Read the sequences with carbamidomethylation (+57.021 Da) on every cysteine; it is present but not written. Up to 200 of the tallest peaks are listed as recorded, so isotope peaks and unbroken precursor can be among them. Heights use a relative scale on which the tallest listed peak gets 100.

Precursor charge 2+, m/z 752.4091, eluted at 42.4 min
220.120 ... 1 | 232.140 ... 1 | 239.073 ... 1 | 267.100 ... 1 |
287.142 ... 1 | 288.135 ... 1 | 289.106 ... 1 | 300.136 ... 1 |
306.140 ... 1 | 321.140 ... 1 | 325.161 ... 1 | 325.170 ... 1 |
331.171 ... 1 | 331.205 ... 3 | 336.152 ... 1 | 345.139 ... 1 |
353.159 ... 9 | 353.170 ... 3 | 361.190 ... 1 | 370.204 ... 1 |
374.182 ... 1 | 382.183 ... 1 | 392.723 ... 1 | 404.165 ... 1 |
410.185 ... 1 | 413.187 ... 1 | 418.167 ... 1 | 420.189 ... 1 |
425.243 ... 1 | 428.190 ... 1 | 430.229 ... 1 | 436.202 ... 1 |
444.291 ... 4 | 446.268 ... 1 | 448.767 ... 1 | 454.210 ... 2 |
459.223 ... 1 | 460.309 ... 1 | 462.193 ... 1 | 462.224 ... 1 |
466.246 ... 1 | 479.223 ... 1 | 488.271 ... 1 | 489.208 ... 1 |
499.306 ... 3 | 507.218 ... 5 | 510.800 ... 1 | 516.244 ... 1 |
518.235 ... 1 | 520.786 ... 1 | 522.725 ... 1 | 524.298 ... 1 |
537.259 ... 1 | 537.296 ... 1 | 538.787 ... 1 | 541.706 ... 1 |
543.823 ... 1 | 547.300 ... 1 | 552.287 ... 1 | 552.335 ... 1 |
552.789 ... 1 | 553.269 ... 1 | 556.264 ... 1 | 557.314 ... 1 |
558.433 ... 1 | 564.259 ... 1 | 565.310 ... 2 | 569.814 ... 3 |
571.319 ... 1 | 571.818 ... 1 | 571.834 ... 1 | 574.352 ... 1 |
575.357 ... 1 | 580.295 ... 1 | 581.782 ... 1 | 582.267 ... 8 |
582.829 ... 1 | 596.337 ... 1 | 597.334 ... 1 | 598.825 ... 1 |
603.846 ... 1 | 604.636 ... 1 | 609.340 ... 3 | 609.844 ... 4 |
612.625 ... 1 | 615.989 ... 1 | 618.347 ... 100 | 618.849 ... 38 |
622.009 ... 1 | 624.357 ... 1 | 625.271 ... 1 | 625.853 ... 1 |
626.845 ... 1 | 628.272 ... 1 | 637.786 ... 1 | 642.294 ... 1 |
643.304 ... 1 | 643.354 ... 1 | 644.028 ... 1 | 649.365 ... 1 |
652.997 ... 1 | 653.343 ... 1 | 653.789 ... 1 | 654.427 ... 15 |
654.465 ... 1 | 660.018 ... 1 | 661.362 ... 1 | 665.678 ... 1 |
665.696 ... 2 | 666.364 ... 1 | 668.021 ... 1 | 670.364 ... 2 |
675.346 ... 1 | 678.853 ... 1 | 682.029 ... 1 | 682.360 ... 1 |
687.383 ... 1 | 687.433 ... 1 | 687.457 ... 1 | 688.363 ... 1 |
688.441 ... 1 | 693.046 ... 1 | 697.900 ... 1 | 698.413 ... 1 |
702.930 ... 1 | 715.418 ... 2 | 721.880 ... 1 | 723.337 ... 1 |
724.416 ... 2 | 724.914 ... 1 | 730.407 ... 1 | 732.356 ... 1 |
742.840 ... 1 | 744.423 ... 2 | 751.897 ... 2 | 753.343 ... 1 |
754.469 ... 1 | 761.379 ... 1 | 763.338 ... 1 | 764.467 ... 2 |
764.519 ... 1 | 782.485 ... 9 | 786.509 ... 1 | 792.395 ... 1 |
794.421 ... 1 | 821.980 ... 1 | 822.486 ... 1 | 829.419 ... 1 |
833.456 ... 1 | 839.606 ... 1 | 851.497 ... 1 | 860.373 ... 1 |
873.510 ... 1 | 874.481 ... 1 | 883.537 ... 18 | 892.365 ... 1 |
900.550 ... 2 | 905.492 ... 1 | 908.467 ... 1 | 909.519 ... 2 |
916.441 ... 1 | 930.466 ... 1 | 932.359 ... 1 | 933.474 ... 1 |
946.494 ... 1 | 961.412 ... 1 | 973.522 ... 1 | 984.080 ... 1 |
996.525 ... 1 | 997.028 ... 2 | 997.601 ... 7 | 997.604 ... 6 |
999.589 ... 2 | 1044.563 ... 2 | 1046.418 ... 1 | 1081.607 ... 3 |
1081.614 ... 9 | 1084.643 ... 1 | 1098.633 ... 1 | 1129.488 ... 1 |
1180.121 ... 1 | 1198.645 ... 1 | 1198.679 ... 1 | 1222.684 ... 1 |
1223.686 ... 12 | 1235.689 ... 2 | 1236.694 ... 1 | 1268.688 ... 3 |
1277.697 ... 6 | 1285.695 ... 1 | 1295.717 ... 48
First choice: FASNSPGGVINLISK (very low); else FASNSPGGVINLLSK (very low)
The sequence fits with Ile and with Leu.
Peak annotations under the best match: 288.135 is b3-H2O, 306.140 is b3, 420.189 is b4, 460.309 is y4, 479.223 is a5, 489.208 is b5-H2O, 499.306 is y10^2, 507.218 is b5, 574.352 is y5, 575.357 is y5+i, 643.354 is y13^2, 670.364 is y14-NH3^2, 687.433 is y6, 786.509 is y7, 900.550 is y9, 930.466 is b10, 997.604 is y10, 1084.643 is y11, 1198.679 is y12, 1268.688 is y13-NH3, 1285.695 is y13

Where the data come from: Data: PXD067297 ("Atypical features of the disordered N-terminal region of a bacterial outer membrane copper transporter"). The sample is from Caulobacter vibrioides NA1000. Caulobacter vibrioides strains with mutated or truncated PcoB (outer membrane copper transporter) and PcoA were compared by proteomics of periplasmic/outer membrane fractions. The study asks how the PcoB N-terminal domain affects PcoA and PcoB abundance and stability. Experimental condition: strain: NA1000; medium: PYE. The digest was prepared with trypsin. Spectrometer: timsTOF Pro.